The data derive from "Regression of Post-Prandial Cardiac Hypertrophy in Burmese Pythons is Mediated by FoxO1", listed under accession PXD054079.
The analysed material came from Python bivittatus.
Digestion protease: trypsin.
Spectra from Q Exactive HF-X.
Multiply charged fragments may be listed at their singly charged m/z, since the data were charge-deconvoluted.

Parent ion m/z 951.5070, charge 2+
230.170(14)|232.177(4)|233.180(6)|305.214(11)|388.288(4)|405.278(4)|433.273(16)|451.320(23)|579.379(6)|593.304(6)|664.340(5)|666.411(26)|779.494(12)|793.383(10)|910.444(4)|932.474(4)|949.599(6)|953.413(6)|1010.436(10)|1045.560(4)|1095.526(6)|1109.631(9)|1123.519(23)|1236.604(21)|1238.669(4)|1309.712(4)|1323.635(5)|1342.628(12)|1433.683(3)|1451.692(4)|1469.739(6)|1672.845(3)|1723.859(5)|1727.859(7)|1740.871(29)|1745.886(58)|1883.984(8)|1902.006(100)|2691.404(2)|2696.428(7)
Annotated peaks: 305.214 intact tag, 405.278 a1, 433.273 b1, 451.320 y1, 579.379 y2, 593.304 b2, 664.340 b3, 666.411 y3, 779.494 y4, 793.383 b4, 949.599 y6, 953.413 b5, 1010.436 b6, 1095.526 a7, 1109.631 y7, 1123.519 b7, 1236.604 b8, 1238.669 y8, 1309.712 y9, 1323.635 b9, 1433.683 b10-H2O, 1451.692 b10, 1469.739 y10, 1902.006 precursor
Best match: [TMTpro]-QC[Carbamidomethyl]AEC[Carbamidomethyl]GLISQK[TMTpro] [confident, 99%]
Modifications: a TMTpro tag on the N-terminus, carbamidomethylation on C2, carbamidomethylation on C5 and a TMTpro tag on K11 | Chemical formula: C67[13C]14H138N18[15N]4O25S2 | Calculated mass: 1900.9996 Da | Error: -0.1 ppm | Explained intensity: 65% | Protein: Zinc finger FYVE domain-containing protein 21 isoform X1 (ZFYVE21, A0A9F2QW36) | Taxon: Python bivittatus | Measured neutral mass: 1900.999 Da